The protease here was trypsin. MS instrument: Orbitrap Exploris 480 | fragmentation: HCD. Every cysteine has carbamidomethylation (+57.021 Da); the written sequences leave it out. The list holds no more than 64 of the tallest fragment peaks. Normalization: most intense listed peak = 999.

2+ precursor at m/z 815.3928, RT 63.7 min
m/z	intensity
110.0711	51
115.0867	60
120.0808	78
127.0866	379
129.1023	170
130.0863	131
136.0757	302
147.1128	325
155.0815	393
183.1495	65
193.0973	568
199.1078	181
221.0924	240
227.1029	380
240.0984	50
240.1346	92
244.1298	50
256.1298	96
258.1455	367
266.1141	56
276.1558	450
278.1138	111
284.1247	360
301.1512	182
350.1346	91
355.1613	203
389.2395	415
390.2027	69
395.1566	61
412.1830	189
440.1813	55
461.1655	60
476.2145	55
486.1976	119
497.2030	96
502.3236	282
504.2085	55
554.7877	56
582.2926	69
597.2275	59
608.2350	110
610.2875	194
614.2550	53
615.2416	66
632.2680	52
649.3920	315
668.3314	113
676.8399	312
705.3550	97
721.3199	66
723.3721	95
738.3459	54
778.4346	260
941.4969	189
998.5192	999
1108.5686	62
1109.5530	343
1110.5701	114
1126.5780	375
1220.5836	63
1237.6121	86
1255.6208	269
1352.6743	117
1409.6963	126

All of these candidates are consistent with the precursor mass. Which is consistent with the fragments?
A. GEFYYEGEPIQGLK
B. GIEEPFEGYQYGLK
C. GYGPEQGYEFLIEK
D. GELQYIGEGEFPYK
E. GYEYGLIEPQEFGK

C

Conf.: 0.99
Identified fragments: y1 at 147.1128, y2 at 276.1558, y3 at 389.2395, y4 at 502.3236, y5 at 649.3920, y6 at 778.4346, y7 at 941.4969, y8 at 998.5192, y9 at 1126.5780, y10 at 1255.6208, y11 at 1352.6743, y11²⁺ at 676.8399, y12 at 1409.6963, y12²⁺ at 705.3550, b2 at 221.0924, b3 at 278.1138, b5 at 504.2085, b6 at 632.2680, y1-H2O at 129.1023, y1-NH3 at 130.0863, y2-H2O at 258.1455, y9-H2O at 1108.5686, y9-NH3 at 1109.5530, y9-H2O²⁺ at 554.7877, y10-H2O at 1237.6121, y11-NH3²⁺ at 668.3314, b5-H2O at 486.1976, b6-H2O at 614.2550, b6-NH3 at 615.2416, a2 at 193.0973, a5 at 476.2145, int(GP-CO) at 127.0866, int(GP) at 155.0815, int(PE-CO) at 199.1078, int(PE) at 227.1029, int(GPE-H2O) at 266.1141, int(GPE) at 284.1247, int(GYE) at 350.1346, int(PEQ) at 355.1613, int(EFL) at 390.2027, int(GPEQ) at 412.1830, int(YEF) at 440.1813, int(GYEF) at 497.2030, Imm-F at 120.0808, Imm-Y at 136.0757